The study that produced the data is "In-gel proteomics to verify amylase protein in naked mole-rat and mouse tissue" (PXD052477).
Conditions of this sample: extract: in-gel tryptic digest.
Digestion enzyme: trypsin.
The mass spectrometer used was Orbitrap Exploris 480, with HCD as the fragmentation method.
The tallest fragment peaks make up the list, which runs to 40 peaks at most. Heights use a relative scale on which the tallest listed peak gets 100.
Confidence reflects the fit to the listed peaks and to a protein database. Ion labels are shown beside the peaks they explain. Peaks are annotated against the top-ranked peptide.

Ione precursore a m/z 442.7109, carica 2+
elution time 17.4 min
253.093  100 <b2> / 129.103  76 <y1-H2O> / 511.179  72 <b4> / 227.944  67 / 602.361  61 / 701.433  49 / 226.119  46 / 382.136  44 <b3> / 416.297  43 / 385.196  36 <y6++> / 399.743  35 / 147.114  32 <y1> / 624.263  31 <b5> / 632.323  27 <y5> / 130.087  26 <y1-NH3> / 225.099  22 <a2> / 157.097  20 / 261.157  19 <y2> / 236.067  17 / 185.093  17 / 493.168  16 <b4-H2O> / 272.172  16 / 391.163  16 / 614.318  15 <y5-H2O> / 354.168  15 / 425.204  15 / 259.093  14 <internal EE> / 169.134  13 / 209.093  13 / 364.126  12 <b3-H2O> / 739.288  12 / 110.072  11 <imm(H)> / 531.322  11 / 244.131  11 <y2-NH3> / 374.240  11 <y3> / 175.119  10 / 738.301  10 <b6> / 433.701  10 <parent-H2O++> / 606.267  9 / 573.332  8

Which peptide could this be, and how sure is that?
DHEELNK (confident)

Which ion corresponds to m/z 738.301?
The peak at m/z 738.301 is the ion b6, which here means the first 6 residues (DHEELN), charge 1+.

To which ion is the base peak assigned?
The peak at m/z 253.093 belongs to b2, i.e. the first 2 residues (DH), charge 1+.

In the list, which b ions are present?
b2, b3, b4, b5 and b6.